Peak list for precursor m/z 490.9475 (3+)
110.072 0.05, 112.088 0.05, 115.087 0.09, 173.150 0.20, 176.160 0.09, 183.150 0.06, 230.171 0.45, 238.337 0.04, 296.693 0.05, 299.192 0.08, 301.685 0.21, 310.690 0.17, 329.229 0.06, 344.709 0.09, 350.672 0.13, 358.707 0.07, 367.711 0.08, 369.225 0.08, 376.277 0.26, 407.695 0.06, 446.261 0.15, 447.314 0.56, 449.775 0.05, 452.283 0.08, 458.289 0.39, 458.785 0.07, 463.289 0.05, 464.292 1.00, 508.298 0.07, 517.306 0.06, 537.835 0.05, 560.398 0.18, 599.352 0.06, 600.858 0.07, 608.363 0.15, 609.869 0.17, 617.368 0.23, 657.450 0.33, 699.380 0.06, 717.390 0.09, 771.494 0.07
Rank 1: [TMT6plex]-S[Phospho]FRNPLAK[TMT6plex]
Probability correct: 99%
Chemical formula: C58[13C]8H110N15[15N]2O18P | Monoisotopic mass: 1469.8161 Da | Mass error: +3.1 ppm | Intensity explained: 48% | Bonds covered: 6 of 7 | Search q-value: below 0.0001 | Source protein: Alpha-enolase (Eno1, P17182) | Protein positions: 427-434 | Order not shown by the fragments: F2-R3
Peak labels: 112.088 -> R-NH3 immonium, 230.171 -> intact tag, 301.685 -> b3-H3PO4++, 329.229 -> y4++, 350.672 -> b3++, 358.707 -> b4-H3PO4++, 376.277 -> y1, 407.695 -> b4++, 446.261 -> b2-H3PO4, 447.314 -> y2, 458.289 -> precursor-H3PO4+++, 537.835 -> y7++, 560.398 -> y3, 657.450 -> y4, 771.494 -> y5

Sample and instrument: This one is from Mus musculus. Recorded for this sample: method: TMT labelled, phosphopeptide enrichment, LC-MS/MS. The protease here was trypsin. Frag. method: HCD.